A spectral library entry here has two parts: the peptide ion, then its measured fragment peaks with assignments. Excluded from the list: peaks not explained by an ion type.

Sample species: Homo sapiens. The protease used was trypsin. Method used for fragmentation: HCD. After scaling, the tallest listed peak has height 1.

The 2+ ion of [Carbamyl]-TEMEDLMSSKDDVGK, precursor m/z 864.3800
> mass_to_charge:129.102, int:0.42, label:y1-H2O
> mass_to_charge:130.086, int:0.14, label:y1-NH3
> mass_to_charge:147.112, int:0.15, label:y1
> mass_to_charge:201.123, int:0.10, label:int. DL-CO
> mass_to_charge:204.134, int:0.49, label:y2
> mass_to_charge:229.119, int:0.08, label:int. DL
> mass_to_charge:243.079, int:0.11, label:int. EM-H2O
> mass_to_charge:245.077, int:0.11, label:int. ED
> mass_to_charge:256.093, int:1.00, label:b2-H2O
> mass_to_charge:261.091, int:0.32, label:int. EM
> mass_to_charge:274.103, int:0.38, label:b2
> mass_to_charge:303.202, int:0.30, label:y3
> mass_to_charge:376.117, int:0.28, label:int. MED
> mass_to_charge:405.144, int:0.29, label:b3
> mass_to_charge:418.230, int:0.11, label:y4
> mass_to_charge:533.262, int:0.13, label:y5
> mass_to_charge:748.381, int:0.12, label:y7
> mass_to_charge:835.416, int:0.46, label:y8
> mass_to_charge:966.456, int:0.28, label:y9
> mass_to_charge:1079.529, int:0.29, label:y10
> mass_to_charge:1194.571, int:0.09, label:y11
> mass_to_charge:1195.565, int:0.10, label:y11 isotope
Conf.: 0.99

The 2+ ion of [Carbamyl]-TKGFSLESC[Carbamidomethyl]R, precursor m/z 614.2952
> mass_to_charge:112.087, int:0.03, label:immonium R-NH3
> mass_to_charge:120.081, int:0.20, label:immonium F
> mass_to_charge:158.092, int:0.05, label:y1-NH3
> mass_to_charge:173.128, int:0.02, label:int. SL-CO
> mass_to_charge:175.119, int:0.24, label:y1
> mass_to_charge:177.102, int:0.07, label:int. GF-CO
> mass_to_charge:183.113, int:0.04, label:int. SL-H2O
> mass_to_charge:201.123, int:0.03, label:int. SL
> mass_to_charge:205.097, int:0.02, label:int. GF
> mass_to_charge:248.070, int:0.03, label:int. SC[Carbamidomethyl]
> mass_to_charge:256.129, int:0.17, label:b2-NH3
> mass_to_charge:273.156, int:0.10, label:b2
> mass_to_charge:274.118, int:0.03, label:int. GFS-H2O
> mass_to_charge:292.129, int:0.05, label:int. GFS
> mass_to_charge:313.151, int:0.12, label:b3-NH3
> mass_to_charge:318.123, int:0.06, label:y2-NH3
> mass_to_charge:330.178, int:0.06, label:b3
> mass_to_charge:335.150, int:0.02, label:y2
> mass_to_charge:405.155, int:0.07, label:y3-NH3
> mass_to_charge:422.182, int:0.19, label:y3
> mass_to_charge:551.224, int:0.16, label:y4
> mass_to_charge:664.308, int:0.16, label:y5
> mass_to_charge:733.330, int:0.03, label:y6-H2O
> mass_to_charge:751.341, int:0.43, label:y6
> mass_to_charge:898.410, int:0.15, label:y7
> mass_to_charge:937.422, int:0.04, label:y8-H2O
> mass_to_charge:938.412, int:0.04, label:y8-NH3
> mass_to_charge:955.430, int:1.00, label:y8
Conf.: 0.95